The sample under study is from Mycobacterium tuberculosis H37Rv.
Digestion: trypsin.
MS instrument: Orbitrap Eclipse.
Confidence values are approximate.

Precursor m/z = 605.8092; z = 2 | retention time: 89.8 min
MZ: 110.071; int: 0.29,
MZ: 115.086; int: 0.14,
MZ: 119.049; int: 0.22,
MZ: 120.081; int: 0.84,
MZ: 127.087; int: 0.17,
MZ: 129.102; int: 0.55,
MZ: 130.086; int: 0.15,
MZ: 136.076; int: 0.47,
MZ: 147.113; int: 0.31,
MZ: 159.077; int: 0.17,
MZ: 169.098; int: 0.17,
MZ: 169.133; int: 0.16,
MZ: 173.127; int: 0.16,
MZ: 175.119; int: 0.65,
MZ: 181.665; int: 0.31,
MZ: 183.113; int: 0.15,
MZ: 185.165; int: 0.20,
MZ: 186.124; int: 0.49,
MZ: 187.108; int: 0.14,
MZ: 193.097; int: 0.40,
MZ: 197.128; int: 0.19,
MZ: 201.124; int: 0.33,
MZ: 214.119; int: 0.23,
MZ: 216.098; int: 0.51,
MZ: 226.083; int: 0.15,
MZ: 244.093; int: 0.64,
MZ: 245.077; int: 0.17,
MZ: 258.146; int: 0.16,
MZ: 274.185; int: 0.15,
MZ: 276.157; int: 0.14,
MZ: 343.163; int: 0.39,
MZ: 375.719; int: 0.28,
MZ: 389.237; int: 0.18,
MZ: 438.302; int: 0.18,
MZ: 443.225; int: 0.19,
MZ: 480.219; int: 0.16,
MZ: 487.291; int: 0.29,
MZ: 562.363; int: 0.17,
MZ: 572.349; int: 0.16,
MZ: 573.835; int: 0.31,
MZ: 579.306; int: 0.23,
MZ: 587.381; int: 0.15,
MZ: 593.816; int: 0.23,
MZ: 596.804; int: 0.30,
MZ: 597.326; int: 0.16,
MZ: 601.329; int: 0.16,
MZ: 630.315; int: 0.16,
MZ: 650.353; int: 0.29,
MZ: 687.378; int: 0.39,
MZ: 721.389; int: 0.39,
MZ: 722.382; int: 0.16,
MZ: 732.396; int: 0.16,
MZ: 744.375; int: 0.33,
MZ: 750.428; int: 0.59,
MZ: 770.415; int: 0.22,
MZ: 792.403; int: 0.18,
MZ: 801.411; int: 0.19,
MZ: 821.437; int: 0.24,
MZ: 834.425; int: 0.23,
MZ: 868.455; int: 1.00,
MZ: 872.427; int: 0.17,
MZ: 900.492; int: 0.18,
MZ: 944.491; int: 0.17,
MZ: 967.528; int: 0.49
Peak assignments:
  120.081 imm F
  129.102 y1-H2O
  130.086 y1-NH3
  147.113 y1
  216.098 a2
  226.083 b2-H2O
  244.093 b2
  258.146 y2-H2O
  276.157 y2
  343.163 b3
  389.237 y3
  579.306 y4
  596.804 precursor-H2O^2
  650.353 y5
  721.389 y6
  868.455 y7
  967.528 y8
Possible identities:
1. NEVFAAW[Trp->Kynurenin]IEK | 0.90
Intensity explained: 38% | Source protein: Polyketide synthase Pks13 (pks13, I6X8D2)